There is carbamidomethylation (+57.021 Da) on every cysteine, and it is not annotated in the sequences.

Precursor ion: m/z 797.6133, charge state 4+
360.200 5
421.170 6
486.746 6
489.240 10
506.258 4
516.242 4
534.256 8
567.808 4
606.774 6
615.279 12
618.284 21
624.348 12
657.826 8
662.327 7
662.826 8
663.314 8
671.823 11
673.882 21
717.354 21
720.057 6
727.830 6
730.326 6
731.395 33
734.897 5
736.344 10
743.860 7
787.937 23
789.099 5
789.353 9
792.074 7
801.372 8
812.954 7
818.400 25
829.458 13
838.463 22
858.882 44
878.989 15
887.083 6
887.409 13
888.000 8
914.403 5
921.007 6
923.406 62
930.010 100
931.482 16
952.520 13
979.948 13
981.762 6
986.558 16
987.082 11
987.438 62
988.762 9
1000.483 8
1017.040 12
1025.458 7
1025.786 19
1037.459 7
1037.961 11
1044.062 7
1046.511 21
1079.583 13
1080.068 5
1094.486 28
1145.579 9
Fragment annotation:
ion	m/z
internal-YEQ	421.170
b10-NH3++	606.774
b10++	615.279
y10++	662.327
b11-H2O++	662.826
b11-NH3++	663.314
b11++	671.823
b12-NH3++	727.830
b12++	736.344
y11++	743.860
y12++	801.372
y13++	858.882
y21+++	887.083
y14-H2O++	914.403
y14++	923.406
y15++	979.948
y23+++	987.438
b8+	1000.483
b17++	1025.458
y16++	1037.459
y16++ isotope	1037.961
y17++	1094.486
Match: LNWDDRTVNDLEDS(+27.99)YGQQWTYEQRK
P(correct): 40%
Not ruled out: none of these (60%)

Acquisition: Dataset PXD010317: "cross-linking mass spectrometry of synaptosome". Species sampled: Mus musculus. Cross-linking mass spectrometry with the MS-cleavable cross-linker DSSO was used to map protein-protein interactions and complex architecture in synaptosome and microsome fractions from mouse hippocampus and cerebellum. Each preparation was fractionated by strong cation exchange and the later, higher-charged fractions were analysed by LC-MS. The sample: run type: fraction series; strain: C57BL/6; material: hippocampus; extract: synaptosome fraction; treatment: DSSO cross-linking; fraction: SCX fraction 18. Digestion protease: trypsin. MS2 spectra: CID, acquired on LTQ Orbitrap Elite.